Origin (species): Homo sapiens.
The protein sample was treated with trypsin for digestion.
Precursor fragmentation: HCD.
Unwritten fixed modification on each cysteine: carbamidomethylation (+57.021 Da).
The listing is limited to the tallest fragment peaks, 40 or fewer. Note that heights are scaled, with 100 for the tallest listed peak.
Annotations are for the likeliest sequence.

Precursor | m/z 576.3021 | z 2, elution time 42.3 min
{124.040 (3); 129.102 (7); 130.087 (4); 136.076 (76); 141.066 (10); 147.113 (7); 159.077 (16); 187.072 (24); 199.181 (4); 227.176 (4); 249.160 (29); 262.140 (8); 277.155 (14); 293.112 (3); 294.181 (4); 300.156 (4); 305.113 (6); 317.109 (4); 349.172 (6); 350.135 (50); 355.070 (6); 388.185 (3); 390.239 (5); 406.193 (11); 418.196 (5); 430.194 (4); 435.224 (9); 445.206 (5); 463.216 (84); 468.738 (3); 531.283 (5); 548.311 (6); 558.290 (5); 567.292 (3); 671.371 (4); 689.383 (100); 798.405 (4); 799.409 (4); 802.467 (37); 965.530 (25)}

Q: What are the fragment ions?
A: y1+ +K = 147.113 | y2+ +D = 262.140 | y3+ +S = 349.172 | y4+ +G = 406.193 | y8+ = 802.467 | y9+ +Y = 965.530 | b2+ +GE = 187.072 | b3+ +Y = 350.135 | b4+ +I = 463.216 | b6+ +LL = 689.383 | y1-H2O+ = 129.102 | y1-NH3+ = 130.087 | y4-H2O+ = 388.185 | b4-H2O+ = 445.206 | b5-H2O+ = 558.290 | b6-H2O+ = 671.371 | a2+ = 159.077 | a4+ = 435.224 | prec-H2O++ = 567.292 | internal-IL-CO = 199.181 | internal-IL = 227.176 | internal-YI-CO = 249.160 | internal-YI = 277.155 | internal-EY = 293.112 | internal-GGSD = 317.109 | internal-YIL = 390.239 | imm Y = 136.076

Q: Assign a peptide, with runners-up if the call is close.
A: GEYILLGGSDK (confidence 0.99)

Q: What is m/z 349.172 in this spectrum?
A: m/z 349.172 represents y3+, namely the last 3 residues (SDK), charge 1+.

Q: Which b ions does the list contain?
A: b2, b3, b4 and b6.